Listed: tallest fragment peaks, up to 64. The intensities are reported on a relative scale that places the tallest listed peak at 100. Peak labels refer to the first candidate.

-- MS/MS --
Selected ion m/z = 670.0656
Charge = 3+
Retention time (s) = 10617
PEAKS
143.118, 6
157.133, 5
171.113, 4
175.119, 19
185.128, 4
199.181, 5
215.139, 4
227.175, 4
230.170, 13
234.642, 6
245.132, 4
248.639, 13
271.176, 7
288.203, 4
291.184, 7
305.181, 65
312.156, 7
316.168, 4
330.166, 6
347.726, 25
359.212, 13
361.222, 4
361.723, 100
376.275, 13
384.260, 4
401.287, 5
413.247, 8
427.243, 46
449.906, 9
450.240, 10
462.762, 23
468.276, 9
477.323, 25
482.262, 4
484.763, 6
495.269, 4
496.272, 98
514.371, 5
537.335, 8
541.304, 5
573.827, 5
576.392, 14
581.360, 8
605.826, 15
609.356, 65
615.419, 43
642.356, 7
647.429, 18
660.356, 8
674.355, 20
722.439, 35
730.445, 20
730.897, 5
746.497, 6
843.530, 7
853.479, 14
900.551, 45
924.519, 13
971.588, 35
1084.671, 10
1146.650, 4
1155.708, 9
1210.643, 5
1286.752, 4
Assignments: {"internal GI-CO": 143.118, "internal AL-CO": 157.133, "internal GI": 171.113, "y1": 175.119, "internal AL": 185.128, "internal LL-CO": 199.181, "internal TL": 215.139, "internal LL": 227.175, "intact tag": 230.170, "internal LM": 245.132, "b2 2+": 248.639, "y2-NH3": 271.176, "y2": 288.203, "b3 2+": 305.181, "internal IDT-H2O": 312.156, "internal LMA": 316.168, "internal IDT": 330.166, "b1": 359.212, "b4 2+": 361.723, "y3-NH3": 384.260, "y3": 401.287, "b5 2+": 427.243, "b6 2+": 462.762, "a2": 468.276, "b2": 496.272, "y4": 514.371, "a3": 581.360, "b3": 609.356, "y5": 615.419, "b4": 722.439, "y6": 730.445, "y7": 843.530, "b5": 853.479, "y8": 900.551, "b6": 924.519, "y9": 971.588, "y10": 1084.671, "y11": 1155.708, "y12": 1286.752}
Potential peptides:
  [TMT6plex]-EHLLMALAGIDTLLIR	high, 99%
Calculated monoisotopic mass: 2007.1754 Da
Mass error: -0.2 ppm
Share of listed intensity explained: 77%
Bond coverage: 15 of 15
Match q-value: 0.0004
Protein: Basement membrane-specific heparan sulfate proteoglycan core protein (HSPG2, P98160)
Neutral mass: 2007.175 Da
Order not shown by the fragments: none

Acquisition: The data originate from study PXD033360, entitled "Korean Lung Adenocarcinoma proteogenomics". Sample origin: Homo sapiens. Conditions of this sample: material: lung tissue; clinical group: never-smoker lung adenocarcinoma without EGFR or ALK alteration; extract: tryptic peptides, high-pH reversed-phase fraction, global proteome; fraction: 2. Cleaved with trypsin. Instrument: Q Exactive; fragmentation: HCD.